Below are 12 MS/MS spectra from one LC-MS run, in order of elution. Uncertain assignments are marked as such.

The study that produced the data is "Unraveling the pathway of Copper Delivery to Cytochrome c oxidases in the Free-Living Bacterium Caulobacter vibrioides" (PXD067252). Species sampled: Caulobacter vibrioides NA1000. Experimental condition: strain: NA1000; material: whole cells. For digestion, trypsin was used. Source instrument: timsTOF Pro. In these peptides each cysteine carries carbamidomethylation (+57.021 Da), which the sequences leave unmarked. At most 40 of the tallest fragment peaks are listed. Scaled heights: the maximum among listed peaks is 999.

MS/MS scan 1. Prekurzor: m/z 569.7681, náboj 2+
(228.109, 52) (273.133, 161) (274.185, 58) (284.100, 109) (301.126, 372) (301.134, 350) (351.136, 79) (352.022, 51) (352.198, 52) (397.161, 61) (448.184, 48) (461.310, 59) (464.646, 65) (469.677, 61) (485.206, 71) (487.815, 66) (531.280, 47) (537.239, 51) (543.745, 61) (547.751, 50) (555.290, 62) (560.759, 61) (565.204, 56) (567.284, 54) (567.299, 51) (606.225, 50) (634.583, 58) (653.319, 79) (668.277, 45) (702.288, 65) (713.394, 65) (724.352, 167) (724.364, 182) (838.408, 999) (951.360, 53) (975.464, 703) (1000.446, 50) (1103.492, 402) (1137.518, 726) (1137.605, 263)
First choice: YHNASEYVR
Confidence in the match: almost certain
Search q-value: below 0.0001
Measured neutral mass: 1137.522 Da
Annotated peaks:
273.13,a2
274.19,y2
301.13,b2
397.16,b3-H2O
560.76,p-H2O(2+)
653.32,y5
702.29,b6
724.36,y6
838.41,y7
975.46,y8

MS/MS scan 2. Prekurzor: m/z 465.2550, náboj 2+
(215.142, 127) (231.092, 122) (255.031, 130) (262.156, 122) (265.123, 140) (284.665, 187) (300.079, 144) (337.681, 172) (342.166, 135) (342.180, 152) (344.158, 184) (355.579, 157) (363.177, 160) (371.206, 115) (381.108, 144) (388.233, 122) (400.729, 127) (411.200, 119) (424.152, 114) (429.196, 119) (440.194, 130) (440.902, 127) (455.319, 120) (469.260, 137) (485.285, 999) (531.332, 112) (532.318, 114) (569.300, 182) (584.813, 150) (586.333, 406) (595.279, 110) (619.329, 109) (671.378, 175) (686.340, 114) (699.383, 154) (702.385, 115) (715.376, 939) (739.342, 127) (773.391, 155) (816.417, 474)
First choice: LTETPGGVR
Confidence in the match: almost certain
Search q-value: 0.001
Measured neutral mass: 928.495 Da
Annotated peaks:
215.14,b2
284.67,y6-H2O(2+)
371.21,y4-NH3
388.23,y4
485.29,y5
569.30,y6-NH3
586.33,y6
715.38,y7
816.42,y8

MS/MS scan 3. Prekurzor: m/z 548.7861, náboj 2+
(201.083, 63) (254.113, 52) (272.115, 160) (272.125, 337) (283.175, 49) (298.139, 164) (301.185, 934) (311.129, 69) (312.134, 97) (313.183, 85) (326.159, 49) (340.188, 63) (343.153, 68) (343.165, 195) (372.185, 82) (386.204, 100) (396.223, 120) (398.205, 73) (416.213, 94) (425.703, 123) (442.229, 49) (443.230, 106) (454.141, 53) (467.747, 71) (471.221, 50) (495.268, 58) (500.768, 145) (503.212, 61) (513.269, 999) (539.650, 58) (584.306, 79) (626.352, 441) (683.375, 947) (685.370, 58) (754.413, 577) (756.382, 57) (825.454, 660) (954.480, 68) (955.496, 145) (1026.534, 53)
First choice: AAEAAGLPDPGK
Confidence in the match: almost certain
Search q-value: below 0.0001
Measured neutral mass: 1095.558 Da
Annotated peaks:
254.11,b3-H2O
272.13,b3
283.18,y3-H2O
301.19,y3
343.17,b4
398.21,y4-H2O
416.21,y4
471.22,b6
513.27,y5
584.31,b7
626.35,y6
683.38,y7
754.41,y8
825.45,y9
954.48,y10

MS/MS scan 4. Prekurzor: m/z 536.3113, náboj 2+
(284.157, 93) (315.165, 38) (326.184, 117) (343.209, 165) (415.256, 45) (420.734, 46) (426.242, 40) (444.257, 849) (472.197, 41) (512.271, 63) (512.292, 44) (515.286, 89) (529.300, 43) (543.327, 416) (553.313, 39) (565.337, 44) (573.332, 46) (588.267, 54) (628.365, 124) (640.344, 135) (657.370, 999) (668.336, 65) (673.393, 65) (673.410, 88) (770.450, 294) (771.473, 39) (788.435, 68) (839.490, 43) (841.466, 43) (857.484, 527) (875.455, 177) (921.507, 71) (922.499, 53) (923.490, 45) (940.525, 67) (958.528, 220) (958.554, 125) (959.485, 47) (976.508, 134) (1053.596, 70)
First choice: LTSLNVTPAR
Confidence in the match: almost certain
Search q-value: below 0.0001
Measured neutral mass: 1070.608 Da
Annotated peaks:
284.16,b3-H2O
315.17,internal-SLN
326.18,y3-NH3
343.21,y3
415.26,b4
420.73,y8-NH3(2+)
426.24,y4-H2O
444.26,y4
512.27,b5-NH3
529.30,b5
543.33,y5
628.37,b6
640.34,y6-NH3
657.37,y6
770.45,y7
857.48,y8
940.53,y9-H2O
958.53,y9

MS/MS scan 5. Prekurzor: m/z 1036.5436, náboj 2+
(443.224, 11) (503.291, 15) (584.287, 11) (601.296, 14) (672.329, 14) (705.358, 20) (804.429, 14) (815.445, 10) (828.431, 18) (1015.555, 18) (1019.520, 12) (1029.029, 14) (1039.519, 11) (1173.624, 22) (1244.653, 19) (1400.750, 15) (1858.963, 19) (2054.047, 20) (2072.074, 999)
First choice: AAATQSAAGVASAQAALEAEKR
Confidence in the match: highly likely
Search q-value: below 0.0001
Measured neutral mass: 2071.073 Da
Annotated peaks:
443.22,b5
503.29,y4
601.30,b7
672.33,b8
815.45,y17(2+)
828.43,b10
1015.56,y9
1039.52,b13-H2O
1173.62,y11
1244.65,y12
1400.75,y14
1858.96,y19
2072.07,p

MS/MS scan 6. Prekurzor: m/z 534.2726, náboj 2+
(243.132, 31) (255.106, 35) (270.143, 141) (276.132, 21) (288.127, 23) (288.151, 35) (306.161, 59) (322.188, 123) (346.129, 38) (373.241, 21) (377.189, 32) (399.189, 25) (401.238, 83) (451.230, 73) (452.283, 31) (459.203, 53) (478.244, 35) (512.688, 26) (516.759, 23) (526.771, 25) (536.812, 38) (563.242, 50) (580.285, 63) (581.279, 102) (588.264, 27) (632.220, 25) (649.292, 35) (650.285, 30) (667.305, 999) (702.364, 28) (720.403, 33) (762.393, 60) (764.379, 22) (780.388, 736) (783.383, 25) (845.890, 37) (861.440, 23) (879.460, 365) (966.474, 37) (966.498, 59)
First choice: TSVISEEFR
Confidence in the match: almost certain
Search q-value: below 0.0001
Measured neutral mass: 1066.531 Da
Annotated peaks:
270.14,b3-H2O
288.15,b3
322.19,y2
401.24,b4
451.23,y3
563.24,y4-NH3
649.29,y5-H2O
650.29,y5-NH3
667.31,y5
780.39,y6
861.44,y7-H2O
879.46,y7
966.50,y8

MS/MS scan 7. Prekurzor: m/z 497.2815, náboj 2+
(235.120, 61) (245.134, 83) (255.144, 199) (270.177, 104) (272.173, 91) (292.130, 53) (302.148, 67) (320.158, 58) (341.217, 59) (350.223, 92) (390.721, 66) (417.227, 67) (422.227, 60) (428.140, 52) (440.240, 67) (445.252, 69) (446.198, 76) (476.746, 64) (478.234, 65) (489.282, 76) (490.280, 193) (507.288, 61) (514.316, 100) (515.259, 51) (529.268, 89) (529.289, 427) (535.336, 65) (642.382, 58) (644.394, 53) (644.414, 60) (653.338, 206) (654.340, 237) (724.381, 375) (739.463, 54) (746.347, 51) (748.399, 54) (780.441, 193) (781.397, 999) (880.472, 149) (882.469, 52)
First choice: LVGAYAFPR
Confidence in the match: almost certain
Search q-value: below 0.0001
Measured neutral mass: 992.548 Da
Annotated peaks:
255.14,y2-NH3
270.18,b3
272.17,y2
292.13,internal-GAY
341.22,b4
490.28,y4
653.34,y5
724.38,y6
781.40,y7
880.47,y8

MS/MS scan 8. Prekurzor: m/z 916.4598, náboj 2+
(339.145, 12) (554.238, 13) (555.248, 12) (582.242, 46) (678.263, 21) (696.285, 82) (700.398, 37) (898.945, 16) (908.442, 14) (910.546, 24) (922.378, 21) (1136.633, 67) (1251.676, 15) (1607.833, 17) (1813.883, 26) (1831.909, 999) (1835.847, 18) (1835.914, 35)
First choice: SHNGWNPEPLPESVLR
Confidence in the match: highly likely
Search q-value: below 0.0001
Measured neutral mass: 1830.905 Da
Annotated peaks:
339.15,b3
582.24,b5
678.26,b6-H2O
696.29,b6
700.40,y6
910.55,y8
922.38,b8
1136.63,y10
1607.83,y14
1831.91,p

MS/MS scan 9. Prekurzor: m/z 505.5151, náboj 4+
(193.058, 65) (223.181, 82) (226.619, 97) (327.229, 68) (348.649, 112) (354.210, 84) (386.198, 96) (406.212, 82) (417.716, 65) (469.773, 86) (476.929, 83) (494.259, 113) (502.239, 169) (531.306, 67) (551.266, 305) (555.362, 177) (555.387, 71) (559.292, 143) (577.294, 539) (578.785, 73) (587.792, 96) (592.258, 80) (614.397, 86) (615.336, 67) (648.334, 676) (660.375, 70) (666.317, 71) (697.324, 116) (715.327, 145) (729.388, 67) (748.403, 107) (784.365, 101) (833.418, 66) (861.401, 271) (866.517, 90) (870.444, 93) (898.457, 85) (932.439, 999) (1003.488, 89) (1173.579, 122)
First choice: DRHAAYFAALGVVASSVER
Confidence in the match: highly likely
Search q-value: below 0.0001
Measured neutral mass: 2018.031 Da
Annotated peaks:
386.20,y3-NH3
502.24,b9(2+)
551.27,b5
559.29,y5-H2O
577.29,y5
578.79,b11-NH3(2+)
648.33,y6
729.39,y7-H2O
861.40,b7
932.44,b8
1003.49,b9
1173.58,b11

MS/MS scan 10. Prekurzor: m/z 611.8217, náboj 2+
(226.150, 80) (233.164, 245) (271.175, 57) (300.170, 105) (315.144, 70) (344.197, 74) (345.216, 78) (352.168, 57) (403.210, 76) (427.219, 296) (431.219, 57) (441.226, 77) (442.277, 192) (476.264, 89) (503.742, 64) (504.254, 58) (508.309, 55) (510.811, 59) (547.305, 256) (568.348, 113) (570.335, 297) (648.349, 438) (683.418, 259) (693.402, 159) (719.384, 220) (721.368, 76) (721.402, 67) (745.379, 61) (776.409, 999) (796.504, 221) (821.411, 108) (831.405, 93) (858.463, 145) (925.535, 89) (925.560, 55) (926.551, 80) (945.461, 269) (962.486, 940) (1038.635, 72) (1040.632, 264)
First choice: FIWGATAGMLR
Confidence in the match: almost certain
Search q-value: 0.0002
Measured neutral mass: 1221.629 Da
Annotated peaks:
233.16,a2
271.18,y2-NH3
300.17,internal-IW
315.14,internal-WGA
476.26,y4
504.25,b4
547.31,y5
648.35,y6
719.38,y7
776.41,y8
945.46,y9-NH3
962.49,y9

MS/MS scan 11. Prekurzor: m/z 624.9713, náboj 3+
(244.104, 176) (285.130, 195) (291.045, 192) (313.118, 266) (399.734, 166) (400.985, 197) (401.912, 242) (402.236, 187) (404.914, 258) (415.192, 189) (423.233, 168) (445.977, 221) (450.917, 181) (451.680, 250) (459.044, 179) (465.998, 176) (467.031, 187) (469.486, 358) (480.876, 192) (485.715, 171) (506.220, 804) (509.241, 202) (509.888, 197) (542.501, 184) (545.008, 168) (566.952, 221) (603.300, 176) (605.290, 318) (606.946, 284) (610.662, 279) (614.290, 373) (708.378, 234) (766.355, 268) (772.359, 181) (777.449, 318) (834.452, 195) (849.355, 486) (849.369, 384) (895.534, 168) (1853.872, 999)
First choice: GTPAETLGLLADEVSDER
Confidence in the match: about even
Measured neutral mass: 1871.892 Da
Annotated peaks:
506.22,y4
605.29,y5
849.36,y7

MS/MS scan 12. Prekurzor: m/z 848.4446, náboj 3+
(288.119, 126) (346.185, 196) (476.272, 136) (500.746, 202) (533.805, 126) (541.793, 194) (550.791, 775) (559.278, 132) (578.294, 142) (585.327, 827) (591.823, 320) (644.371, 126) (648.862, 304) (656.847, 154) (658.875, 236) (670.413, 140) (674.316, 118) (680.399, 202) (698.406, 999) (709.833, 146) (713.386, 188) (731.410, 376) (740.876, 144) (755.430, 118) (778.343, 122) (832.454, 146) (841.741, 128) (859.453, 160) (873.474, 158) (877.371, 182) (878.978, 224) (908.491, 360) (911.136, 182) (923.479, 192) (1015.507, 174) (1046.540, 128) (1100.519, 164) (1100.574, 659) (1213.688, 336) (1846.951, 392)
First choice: IASAEILPTAVFTEPNTGSDLGALR
Confidence in the match: highly likely
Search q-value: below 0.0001
Measured neutral mass: 2542.312 Da
Annotated peaks:
288.12,internal-SAE
550.79,y11(2+)
585.33,b6
644.37,y6
670.41,a7
680.40,b7-H2O
698.41,b7
731.41,y7
923.48,y18(2+)
1100.57,y11
1213.69,b12